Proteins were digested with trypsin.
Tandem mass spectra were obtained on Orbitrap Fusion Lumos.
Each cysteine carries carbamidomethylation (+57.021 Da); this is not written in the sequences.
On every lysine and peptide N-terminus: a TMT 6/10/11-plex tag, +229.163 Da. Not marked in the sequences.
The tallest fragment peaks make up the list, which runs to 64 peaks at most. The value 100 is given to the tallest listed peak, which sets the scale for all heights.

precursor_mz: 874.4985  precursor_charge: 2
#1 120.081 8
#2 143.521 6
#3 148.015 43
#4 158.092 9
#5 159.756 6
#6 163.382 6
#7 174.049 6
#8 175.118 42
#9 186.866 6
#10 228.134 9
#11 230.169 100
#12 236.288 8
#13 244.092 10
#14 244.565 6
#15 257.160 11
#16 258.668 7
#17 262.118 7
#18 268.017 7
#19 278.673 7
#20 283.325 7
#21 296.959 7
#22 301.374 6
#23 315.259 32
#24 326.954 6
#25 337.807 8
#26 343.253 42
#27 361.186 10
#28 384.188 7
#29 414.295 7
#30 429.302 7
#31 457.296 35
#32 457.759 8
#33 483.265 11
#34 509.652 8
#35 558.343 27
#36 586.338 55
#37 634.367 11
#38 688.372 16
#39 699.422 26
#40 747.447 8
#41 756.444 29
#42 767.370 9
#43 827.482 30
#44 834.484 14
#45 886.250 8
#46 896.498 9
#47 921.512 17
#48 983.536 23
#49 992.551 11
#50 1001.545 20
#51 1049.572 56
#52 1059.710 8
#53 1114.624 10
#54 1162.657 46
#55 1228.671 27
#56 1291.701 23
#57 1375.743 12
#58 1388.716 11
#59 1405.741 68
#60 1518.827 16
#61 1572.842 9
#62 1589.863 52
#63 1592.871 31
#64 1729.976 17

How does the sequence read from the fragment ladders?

Taking the precursor at m/z 874.4985 with its charge of 2+, we get a neutral mass of 1746.982 Da.

Reading from the C-terminal end, the y series starts at water plus a proton (19.018):
y1 175.118: +156.100 = R
y? 634.367: +459.249 = an unassigned stretch
y? 747.447: +113.080 = L/I
y? 834.484: +87.037 = S
y? 921.512: +87.028 = S
y? 992.551: +71.039 = A
y? 1049.572: +57.021 = G
y? 1162.657: +113.085 = L/I
y? 1291.701: +129.044 = E
y? 1405.741: +114.040 = N
Remaining mass between the last y ion and MH+: 342.25 = L/I with the terminal +229.16

b series | from N-terminus | start H+ (1.007):
b1 343.253: +342.246 = L/I with the terminal +229.16
b2 457.296: +114.043 = N
b3 586.338: +129.042 = E
b4 699.422: +113.084 = L/I
b5 756.444: +57.022 = G
b6 827.482: +71.038 = A
b8 1001.545: +174.063 = possibly S + S
b9 1114.624: +113.079 = L/I
b10 1228.671: +114.047 = N
b11 1375.743: +147.072 = F
Interval from the last b ion to the full peptide (MH+ less H2O): 354.24 = an unassigned stretch

b 1375.743 plus y 175.118 differs from the neutral mass plus two protons by 198.14 = possibly V + V

That gives LNELGASSLNF[gap 198.14]R; these steps do not settle the rest. L = Leu or Ile.

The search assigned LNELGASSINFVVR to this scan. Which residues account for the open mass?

198.14 Da is VV, whose residues add up to 198.137.
Peptide mass: 1746.983 Da (calculated).

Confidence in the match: secure, 99%
Ions assigned:
* 230.169 = intact tag
* 1405.741 = y13
* 1049.572 = y10
* 586.338 = b3
* 1162.657 = y11
* 343.253 = b1
* 175.118 = y1
* 457.296 = b2
* 315.259 = a1
* 827.482 = b6
* 756.444 = b5
* 558.343 = a3
* 1228.671 = b10
* 699.422 = b4
* 983.536 = b8-H2O
* 1291.701 = y12
* 1001.545 = b8
* 921.512 = y8
* 834.484 = y7
* 1375.743 = b11
* 992.551 = y9
* 634.367 = y5
* 1388.716 = y13-NH3
* 257.160 = y2-NH3
* 244.092 = int. NE
* 1114.624 = b9
* 361.186 = int. NFV
* 158.092 = y1-NH3
* 896.498 = b7-H2O
* 228.134 = int. IN
* 747.447 = y6
* 120.081 = imm F
* 429.302 = a2
* 262.118 = int. NF